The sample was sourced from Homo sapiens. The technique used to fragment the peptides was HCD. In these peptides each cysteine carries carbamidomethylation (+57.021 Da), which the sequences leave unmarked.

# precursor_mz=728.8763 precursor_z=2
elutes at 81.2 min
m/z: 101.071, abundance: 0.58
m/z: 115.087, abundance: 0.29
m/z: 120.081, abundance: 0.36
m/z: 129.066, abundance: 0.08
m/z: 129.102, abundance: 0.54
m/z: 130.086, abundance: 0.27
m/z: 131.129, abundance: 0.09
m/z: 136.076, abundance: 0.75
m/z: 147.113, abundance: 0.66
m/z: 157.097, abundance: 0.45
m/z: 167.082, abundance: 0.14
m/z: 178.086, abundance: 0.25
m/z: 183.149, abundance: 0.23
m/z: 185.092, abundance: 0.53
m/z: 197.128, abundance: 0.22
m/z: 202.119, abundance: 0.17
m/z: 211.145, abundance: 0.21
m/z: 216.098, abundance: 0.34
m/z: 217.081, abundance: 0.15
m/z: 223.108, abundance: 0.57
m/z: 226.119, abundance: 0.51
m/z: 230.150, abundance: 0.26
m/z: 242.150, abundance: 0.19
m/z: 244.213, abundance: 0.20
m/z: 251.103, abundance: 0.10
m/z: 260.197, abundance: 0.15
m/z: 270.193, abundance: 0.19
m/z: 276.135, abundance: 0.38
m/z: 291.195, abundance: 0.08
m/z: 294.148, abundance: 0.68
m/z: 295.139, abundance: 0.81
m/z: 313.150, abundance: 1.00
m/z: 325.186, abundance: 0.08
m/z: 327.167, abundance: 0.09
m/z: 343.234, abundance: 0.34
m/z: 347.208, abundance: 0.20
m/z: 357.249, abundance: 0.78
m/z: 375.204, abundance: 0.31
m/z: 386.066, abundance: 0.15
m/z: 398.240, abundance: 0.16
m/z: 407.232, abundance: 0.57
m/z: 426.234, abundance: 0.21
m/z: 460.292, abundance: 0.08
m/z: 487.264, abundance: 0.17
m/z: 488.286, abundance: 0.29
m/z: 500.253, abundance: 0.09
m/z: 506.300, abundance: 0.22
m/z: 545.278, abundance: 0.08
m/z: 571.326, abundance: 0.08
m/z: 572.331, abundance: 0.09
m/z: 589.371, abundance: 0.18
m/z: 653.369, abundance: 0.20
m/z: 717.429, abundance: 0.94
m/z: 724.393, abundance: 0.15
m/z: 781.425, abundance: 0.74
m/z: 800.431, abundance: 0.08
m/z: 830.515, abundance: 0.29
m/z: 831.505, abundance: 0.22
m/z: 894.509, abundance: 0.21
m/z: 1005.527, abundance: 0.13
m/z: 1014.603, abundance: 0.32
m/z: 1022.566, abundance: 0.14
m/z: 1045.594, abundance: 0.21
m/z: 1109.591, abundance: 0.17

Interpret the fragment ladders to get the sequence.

The precursor has m/z 728.8763 and charge 2+, which gives a neutral mass of 1455.738 Da.

y ladder as read from the C-terminus, with water plus a proton (19.018) as the base:
y1 147.113: +128.095 = K
y2 294.148: +147.035 = M(+15.99)
y3 407.232: +113.084 = L/I
y4 506.300: +99.068 = V
y5 653.369: +147.069 = F
y? 781.425: +128.056 = possibly Q, or A + G
y? 894.509: +113.084 = L/I
y? 1022.566: +128.057 = Q
y? 1109.591: +87.025 = S
Going from the last y ion to the whole peptide (MH+): 347.15 = a stretch of undetermined residues

Reading, N- to C-terminus: (347.15 Da)SQL(128.056 Da)FVLM(+15.99)K (unresolved stretches are given as masses). Any L could be I.

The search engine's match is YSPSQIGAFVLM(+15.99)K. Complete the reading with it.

Gap 347.15 -> YSP (347.148)
Gap 128.056 -> GA (128.059)
Calculated mass 1455.743 Da; observed 1455.738 Da.

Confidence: very strong
Fragment annotation:
147.113	y1
294.148	y2
407.232	y3
506.300	y4
653.369	y5
781.425	y7
894.509	y8
1022.566	y9
1109.591	y10
251.103	b2
129.102	y1-H2O
130.086	y1-NH3
230.150	y2-CH4SO
276.135	y2-H2O
343.234	y3-CH4SO
488.286	y4-H2O
589.371	y5-CH4SO
717.429	y7-CH4SO
830.515	y8-CH4SO
223.108	a2
242.150	int IGA
295.139	int PSQ-H2O
313.150	int PSQ
375.204	int GAFV
426.234	int PSQI
101.071	immonium Q
120.081	immonium F
136.076	immonium Y